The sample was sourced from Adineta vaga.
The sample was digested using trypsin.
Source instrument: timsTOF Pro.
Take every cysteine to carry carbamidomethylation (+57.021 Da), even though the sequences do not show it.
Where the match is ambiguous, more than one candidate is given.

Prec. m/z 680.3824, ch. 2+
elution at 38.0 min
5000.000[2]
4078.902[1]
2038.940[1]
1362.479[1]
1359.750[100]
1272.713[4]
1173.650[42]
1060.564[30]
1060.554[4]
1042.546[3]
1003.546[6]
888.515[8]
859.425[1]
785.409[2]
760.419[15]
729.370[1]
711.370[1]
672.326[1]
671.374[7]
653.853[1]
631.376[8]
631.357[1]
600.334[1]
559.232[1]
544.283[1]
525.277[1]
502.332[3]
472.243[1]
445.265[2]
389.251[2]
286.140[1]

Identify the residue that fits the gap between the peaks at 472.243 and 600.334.
The gap comes to 128.091. The residue that fits is lysine (K), residue mass 128.095.

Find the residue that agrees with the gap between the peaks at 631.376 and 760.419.
The two peaks differ by 129.043; this matches glutamate (E), residue mass 129.043.

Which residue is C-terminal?
Arginine (R)

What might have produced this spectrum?
#1 SVLGDKEELTIR [0.99]

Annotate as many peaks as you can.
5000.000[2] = unknown
4078.902[1] = unknown
2038.940[1] = unknown
1362.479[1] = unknown
1359.750[100] = prec
1272.713[4] = y11
1173.650[42] = y10
1060.564[30] = y9
1060.554[4] = unknown
1042.546[3] = y9-H2O
1003.546[6] = y8
888.515[8] = y7
859.425[1] = unknown
785.409[2] = unknown
760.419[15] = y6
729.370[1] = b7
711.370[1] = b7-H2O
672.326[1] = unknown
671.374[7] = prec-H2O^2
653.853[1] = unknown
631.376[8] = y5
631.357[1] = unknown
600.334[1] = b6
559.232[1] = unknown
544.283[1] = unknown
525.277[1] = unknown
502.332[3] = y4
472.243[1] = b5
445.265[2] = unknown
389.251[2] = y3
286.140[1] = int LGD

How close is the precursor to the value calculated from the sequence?
Computed m/z 680.3775, giving +7.1 ppm error.

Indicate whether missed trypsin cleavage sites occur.
1; cleavage was missed after K6.

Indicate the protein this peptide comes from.
Histidine kinase/HSP90-like ATPase domain-containing protein (EDS130_LOCUS9389, A0A813Z1U4, Adineta ricciae), residues 132 to 143; number of other genes with the same peptide: 14.

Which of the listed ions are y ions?
y3, y4, y5, y6, y7, y8, y9, y10 and y11.